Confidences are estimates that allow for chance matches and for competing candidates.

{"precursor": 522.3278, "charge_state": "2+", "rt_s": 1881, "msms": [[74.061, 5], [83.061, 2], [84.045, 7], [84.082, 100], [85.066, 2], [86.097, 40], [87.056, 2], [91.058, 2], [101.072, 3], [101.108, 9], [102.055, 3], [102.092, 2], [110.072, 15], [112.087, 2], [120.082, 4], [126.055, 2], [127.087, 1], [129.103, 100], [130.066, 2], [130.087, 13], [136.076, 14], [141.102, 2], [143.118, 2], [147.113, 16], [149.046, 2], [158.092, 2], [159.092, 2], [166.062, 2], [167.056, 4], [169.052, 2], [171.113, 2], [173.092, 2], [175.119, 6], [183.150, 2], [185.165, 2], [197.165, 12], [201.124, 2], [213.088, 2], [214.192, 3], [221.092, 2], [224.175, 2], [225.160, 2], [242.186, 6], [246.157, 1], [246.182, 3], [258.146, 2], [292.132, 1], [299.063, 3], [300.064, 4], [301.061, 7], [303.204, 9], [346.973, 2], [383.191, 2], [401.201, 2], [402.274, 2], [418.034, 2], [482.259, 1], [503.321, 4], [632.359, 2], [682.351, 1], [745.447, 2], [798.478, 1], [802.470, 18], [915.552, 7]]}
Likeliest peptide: KIGLETVGVK (near certain)
Mods: none
Molecular formula: C47H86N12O14
Monoisotopic mass: 1042.6386 Da
Intensity explained: 74%
Bond coverage: 9 of 9
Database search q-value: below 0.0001
Protein match: Thioredoxin reductase 1, cytoplasmic (TXNRD1, Q16881)
Position in protein: 449-458
Observed mass: 1042.641 Da
Stretches of unproven order: none
Fragment ions: 147.113 = y1 +K | 246.182 = y2 +V | 303.204 = y3 +G | 402.274 = y4 +V | 503.321 = y5 +T | 632.359 = y6 +E | 745.447 = y7 +L | 802.470 = y8 +G | 915.552 = y9 +I | 242.186 = b2 +KI | 798.478 = b8 | 129.103 = y1-H2O | 130.087 = y1-NH3 | 224.175 = b2-H2O | 225.160 = b2-NH3 | 101.108 = a1 | 214.192 = a2 | 258.146 = TVG internal | 401.201 = GLET internal | 74.061 = immonium T | 84.045 = immonium E-H2O | 84.082 = immonium K-NH3 | 86.097 = immonium L/I | 102.055 = immonium E

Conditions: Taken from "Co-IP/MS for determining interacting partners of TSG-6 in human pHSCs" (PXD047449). Species sampled: Homo sapiens. Sample conditions: material: primary hepatic stellate cells; treatment: vehicle (PBS); time: 1 h; extract: anti-His tag co-immunoprecipitation. The digesting enzyme was trypsin. Fragmentation by HCD; spectra measured on Orbitrap Fusion.